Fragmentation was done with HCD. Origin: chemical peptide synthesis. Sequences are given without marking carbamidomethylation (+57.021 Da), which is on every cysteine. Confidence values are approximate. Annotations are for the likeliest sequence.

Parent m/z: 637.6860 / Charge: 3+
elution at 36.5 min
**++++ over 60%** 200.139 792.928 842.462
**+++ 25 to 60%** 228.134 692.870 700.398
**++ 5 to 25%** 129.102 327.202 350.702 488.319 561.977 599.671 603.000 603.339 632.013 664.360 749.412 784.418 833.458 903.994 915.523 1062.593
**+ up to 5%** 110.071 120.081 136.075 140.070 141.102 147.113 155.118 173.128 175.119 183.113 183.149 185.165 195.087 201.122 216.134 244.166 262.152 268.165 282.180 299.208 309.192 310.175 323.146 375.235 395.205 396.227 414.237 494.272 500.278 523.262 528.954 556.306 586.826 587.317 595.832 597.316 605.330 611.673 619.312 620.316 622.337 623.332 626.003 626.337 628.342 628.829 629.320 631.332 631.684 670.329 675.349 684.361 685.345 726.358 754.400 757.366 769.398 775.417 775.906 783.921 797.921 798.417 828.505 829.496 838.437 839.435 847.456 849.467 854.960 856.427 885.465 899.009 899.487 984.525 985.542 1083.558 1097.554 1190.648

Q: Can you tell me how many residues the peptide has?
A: The peptide is 17 residues long.

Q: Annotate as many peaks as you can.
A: 110.071 -> imm(H); 120.081 -> imm(F); 173.128 -> SL-CO internal; 175.119 -> y1; 183.113 -> SL-H2O internal; 195.087 -> GH internal; 200.139 -> a2; 201.122 -> SL internal; 216.134 -> SK internal; 228.134 -> b2; 262.152 -> y2; 299.208 -> a3; 309.192 -> b3-H2O; 310.175 -> b3-NH3; 323.146 -> GHQ internal; 327.202 -> b3; 350.702 -> y6(2+); 375.235 -> y3; 395.205 -> SLGH internal; 396.227 -> b4-H2O; 414.237 -> b4; 488.319 -> y4; 528.954 -> y14(3+); 561.977 -> y15(3+); 586.826 -> y10-H2O(2+); 587.317 -> y10-NH3(2+); 595.832 -> y10(2+); 599.671 -> y16(3+); 631.684 -> precursor-H2O(3+); 632.013 -> precursor-NH3(3+); 664.360 -> y11(2+); 684.361 -> y12-NH3(2+); 692.870 -> y12(2+); 700.398 -> y6; 749.412 -> y13(2+); 783.921 -> y14-H2O(2+); 784.418 -> y14-NH3(2+); 792.928 -> y14(2+); 833.458 -> y15-H2O(2+); 842.462 -> y15(2+); 899.009 -> y16(2+); 915.523 -> y8; 1062.593 -> y9; 1083.558 -> b10; 1190.648 -> y10

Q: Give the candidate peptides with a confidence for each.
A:
1. NLVSLGHQFSKPDIISR (99%)